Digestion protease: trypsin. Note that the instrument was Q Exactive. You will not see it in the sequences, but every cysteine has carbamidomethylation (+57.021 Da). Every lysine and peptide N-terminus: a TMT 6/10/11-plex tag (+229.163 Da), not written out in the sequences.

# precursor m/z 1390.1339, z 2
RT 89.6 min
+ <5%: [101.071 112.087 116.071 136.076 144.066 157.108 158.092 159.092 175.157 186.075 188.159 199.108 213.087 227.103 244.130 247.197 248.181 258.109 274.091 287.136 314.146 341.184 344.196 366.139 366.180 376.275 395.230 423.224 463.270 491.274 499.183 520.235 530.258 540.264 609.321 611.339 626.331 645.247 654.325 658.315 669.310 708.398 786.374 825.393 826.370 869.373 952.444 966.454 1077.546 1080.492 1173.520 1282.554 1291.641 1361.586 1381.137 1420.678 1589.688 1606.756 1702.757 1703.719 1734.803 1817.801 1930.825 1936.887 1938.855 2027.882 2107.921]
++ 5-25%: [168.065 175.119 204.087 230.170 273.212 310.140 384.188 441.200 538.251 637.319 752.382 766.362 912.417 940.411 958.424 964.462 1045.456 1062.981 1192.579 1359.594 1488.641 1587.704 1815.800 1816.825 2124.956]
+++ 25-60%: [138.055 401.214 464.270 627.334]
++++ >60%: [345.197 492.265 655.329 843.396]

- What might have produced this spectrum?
  DFYPPDIDVEWQSN[Deamidated]GQQEPER - 99%

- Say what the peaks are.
  843.40	y7
655.33	b3
492.27	b2
345.20	b1
627.33	a3
464.27	a2
401.21	y3
175.12	y1
384.19	y3-NH3
964.46	b6
230.17	whole tag
1587.70	y13
1062.98	y18++
538.25	int. PPDID
2124.96	y18
958.42	y8
1359.59	y11
1192.58	b8
752.38	b4
310.14	int. PPD
1815.80	y15
1045.46	y9
441.20	int. PDID
1488.64	y12
940.41	y8-H2O
637.32	b3-H2O
423.22	int. PPDI
1936.89	b14
1420.68	b10
1173.52	y10
530.26	y4
2027.88	y17
1381.14	precursor-H2O++
227.10	int. EP
213.09	int. PD
826.37	y7-NH3
658.32	y5
159.09	Imm-W
136.08	Imm-Y
287.14	y2-NH3
540.26	int. PDIDV
1077.55	b7
112.09	Imm-R-NH3
1291.64	b9
314.15	int. GQQ
199.11	int. EP-CO
258.11	int. QE
669.31	int. PDIDVE
1606.76	b11
158.09	y1-NH3
157.11	y1-H2O
2107.92	y18-NH3
101.07	Imm-Q
825.39	y7-H2O
786.37	y6

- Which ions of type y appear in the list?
  y1, y3, y4, y5, y6, y7, y8, y9, y10, y11, y12, y13, y15, y17 and y18.

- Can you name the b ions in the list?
  b1, b2, b3, b4, b6, b7, b8, b9, b10, b11 and b14.

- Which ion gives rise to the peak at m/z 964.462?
  Peak at m/z 964.462, assigned b6: the first 6 residues (DFYPPD), charge 1+.

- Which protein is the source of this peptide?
  Ig-like domain-containing protein (A0A8I3RZS1), residues 390 to 410 (not unique: other genes encoding it, 6).